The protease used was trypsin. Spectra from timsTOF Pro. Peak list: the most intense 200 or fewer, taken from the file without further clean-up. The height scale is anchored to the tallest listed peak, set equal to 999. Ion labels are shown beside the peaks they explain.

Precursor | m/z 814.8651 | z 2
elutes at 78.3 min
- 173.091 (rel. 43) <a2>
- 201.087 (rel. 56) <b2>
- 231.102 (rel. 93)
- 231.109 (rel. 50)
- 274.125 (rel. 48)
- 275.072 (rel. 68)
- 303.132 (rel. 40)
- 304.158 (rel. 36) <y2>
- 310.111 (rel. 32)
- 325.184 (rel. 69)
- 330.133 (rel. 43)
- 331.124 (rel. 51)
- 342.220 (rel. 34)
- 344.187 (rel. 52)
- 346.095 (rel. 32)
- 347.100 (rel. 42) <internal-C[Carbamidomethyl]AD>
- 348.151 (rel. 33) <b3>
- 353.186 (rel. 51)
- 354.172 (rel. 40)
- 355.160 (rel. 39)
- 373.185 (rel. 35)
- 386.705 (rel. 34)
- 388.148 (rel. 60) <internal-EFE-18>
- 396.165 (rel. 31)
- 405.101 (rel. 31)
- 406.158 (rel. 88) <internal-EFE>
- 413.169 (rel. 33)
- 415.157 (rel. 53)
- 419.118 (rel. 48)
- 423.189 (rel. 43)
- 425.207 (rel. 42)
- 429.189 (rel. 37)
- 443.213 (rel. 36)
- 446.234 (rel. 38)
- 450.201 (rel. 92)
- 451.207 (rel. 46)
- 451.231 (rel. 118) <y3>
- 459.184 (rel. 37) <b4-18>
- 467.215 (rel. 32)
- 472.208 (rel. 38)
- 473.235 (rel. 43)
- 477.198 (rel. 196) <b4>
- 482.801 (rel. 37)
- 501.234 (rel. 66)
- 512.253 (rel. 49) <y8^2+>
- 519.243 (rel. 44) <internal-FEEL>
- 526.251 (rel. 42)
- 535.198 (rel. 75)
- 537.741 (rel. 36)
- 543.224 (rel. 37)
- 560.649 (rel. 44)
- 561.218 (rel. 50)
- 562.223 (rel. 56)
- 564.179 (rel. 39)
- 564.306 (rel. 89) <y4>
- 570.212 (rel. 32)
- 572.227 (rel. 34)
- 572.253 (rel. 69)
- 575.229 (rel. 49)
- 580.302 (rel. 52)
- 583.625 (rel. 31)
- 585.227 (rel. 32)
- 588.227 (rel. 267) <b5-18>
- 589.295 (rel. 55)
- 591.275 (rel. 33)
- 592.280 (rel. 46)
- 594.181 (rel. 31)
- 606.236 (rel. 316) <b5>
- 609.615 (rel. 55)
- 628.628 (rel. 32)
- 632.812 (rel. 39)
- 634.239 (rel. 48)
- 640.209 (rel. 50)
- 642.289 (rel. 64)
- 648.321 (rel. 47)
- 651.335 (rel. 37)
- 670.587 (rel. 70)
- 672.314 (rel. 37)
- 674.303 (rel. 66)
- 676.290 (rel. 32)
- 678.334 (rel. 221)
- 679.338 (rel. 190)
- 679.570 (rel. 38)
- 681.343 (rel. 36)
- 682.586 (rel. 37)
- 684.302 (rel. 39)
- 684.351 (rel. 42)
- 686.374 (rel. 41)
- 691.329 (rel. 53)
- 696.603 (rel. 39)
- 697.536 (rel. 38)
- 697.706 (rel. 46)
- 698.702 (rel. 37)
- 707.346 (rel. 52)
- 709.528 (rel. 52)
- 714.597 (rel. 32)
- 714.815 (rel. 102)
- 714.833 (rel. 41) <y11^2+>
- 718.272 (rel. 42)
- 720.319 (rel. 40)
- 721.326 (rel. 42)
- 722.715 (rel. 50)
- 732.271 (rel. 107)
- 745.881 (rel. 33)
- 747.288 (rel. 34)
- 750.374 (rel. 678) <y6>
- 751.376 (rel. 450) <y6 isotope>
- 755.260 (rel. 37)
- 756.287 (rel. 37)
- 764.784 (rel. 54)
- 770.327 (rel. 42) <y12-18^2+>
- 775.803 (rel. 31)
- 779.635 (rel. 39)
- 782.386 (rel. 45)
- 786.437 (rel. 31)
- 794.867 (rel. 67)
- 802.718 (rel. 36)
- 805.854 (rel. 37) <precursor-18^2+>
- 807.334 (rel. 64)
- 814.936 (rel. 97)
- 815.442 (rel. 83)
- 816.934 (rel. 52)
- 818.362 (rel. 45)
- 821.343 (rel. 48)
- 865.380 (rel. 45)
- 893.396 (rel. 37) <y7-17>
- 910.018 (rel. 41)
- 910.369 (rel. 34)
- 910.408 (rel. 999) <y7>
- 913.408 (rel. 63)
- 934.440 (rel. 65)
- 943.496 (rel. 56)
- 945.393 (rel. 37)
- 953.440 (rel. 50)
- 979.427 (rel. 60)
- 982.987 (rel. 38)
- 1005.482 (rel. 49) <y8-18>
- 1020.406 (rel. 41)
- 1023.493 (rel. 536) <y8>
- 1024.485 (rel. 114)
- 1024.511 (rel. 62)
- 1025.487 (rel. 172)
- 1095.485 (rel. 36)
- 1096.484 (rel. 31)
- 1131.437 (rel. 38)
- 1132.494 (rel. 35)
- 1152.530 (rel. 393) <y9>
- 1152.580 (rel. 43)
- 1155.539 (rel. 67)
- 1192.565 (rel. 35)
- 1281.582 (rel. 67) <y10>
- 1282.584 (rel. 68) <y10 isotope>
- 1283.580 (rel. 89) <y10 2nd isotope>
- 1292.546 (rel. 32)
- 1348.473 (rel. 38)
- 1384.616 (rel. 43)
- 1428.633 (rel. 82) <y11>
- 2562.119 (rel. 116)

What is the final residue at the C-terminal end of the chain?
R (arginine).

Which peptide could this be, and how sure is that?
1. AEFEELC[Carbamidomethyl]ADLFER, firm, 99%

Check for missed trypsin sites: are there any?
No site was missed.

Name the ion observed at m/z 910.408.
At m/z 910.408: y7, corresponding to the last 7 residues (CADLFER), charge 1+.